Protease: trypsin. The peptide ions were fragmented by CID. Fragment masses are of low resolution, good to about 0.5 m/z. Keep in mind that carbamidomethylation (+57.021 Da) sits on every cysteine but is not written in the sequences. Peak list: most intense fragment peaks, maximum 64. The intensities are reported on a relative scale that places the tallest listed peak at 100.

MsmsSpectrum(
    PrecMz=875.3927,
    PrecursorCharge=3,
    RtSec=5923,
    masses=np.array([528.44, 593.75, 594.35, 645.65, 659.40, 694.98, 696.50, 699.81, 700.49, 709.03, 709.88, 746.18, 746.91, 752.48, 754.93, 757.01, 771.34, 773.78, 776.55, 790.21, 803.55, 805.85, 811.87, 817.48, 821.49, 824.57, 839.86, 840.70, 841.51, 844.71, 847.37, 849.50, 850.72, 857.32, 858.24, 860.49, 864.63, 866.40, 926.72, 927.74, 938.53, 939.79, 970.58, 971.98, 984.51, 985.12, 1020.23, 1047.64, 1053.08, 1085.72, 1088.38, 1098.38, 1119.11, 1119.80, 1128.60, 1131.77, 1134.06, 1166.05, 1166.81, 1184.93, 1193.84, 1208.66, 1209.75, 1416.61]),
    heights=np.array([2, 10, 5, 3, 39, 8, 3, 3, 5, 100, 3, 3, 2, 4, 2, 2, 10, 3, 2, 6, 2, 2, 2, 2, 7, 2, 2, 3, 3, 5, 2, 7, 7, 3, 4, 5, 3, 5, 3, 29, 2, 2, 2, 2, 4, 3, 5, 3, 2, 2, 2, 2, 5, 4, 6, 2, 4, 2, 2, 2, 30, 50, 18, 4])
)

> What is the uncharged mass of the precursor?
Multiplying (m/z − 1.00728) by 3 gives a neutral mass of 2623.156 Da.

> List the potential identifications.
HTTQHGYTEMMVPQLVNADTMYG (confident, 99%)

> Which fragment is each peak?
y(7) (771.34), y(11) (1208.66), b(10)++ (593.75), b(11)++ (659.40), b(12) (1416.61), b(12)++ (709.03), b(14)++ (821.49), b(16)++ (927.74), b(17)++ (984.51), y(21)++ or b(21)++ (1193.84), y(11) isotope (1209.75)

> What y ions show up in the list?
y7 and y11.